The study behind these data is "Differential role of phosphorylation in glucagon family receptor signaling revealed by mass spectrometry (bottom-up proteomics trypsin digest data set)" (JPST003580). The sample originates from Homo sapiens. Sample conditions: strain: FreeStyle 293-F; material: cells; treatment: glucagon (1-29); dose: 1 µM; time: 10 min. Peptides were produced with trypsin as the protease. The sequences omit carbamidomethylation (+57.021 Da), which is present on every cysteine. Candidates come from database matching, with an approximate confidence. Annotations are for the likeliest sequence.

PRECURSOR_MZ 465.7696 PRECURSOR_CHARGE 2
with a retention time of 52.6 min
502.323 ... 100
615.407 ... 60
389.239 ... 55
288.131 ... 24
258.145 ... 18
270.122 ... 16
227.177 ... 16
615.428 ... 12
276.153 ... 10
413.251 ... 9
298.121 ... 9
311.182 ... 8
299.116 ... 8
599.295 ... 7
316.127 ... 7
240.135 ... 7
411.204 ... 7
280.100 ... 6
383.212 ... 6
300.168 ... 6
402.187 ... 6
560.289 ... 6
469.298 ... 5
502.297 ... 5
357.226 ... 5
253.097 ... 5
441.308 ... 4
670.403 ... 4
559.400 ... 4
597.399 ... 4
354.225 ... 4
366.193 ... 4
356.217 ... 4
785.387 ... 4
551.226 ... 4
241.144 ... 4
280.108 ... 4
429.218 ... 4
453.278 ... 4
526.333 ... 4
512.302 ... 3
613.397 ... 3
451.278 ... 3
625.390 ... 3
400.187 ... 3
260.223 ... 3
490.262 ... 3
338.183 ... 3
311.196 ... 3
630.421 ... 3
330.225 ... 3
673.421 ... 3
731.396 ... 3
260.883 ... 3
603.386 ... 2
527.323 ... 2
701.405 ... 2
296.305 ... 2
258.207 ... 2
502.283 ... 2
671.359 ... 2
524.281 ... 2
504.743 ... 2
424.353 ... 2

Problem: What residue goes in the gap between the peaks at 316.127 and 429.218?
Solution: Spacing 113.091 -> leucine or isoleucine (L/I), residue mass 113.084.

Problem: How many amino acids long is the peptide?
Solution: It has 7 residues.

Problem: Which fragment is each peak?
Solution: y2 +EK 276.153; y3 +L 389.239; y4 +L 502.323; y5 +I 615.407; b2 +EW 316.127; b3 +I 429.218; y2-H2O 258.145; y5-H2O 597.399; b2-H2O 298.121; b3-H2O 411.204; b4-H2O 524.281; a2 288.131; int(IL) 227.177; int(WI) 300.168; int(LLE) 356.217; int(WIL) 413.251; int(ILLE) 469.298

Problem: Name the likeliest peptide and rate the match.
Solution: EWILLEK (strong)

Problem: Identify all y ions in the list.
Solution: y2, y3, y4 and y5.

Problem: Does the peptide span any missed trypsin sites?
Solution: Zero missed sites.

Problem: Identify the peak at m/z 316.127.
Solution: It is b2 at m/z 316.127: the first 2 residues (EW), charge 1+.

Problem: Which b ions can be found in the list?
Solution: b2 and b3.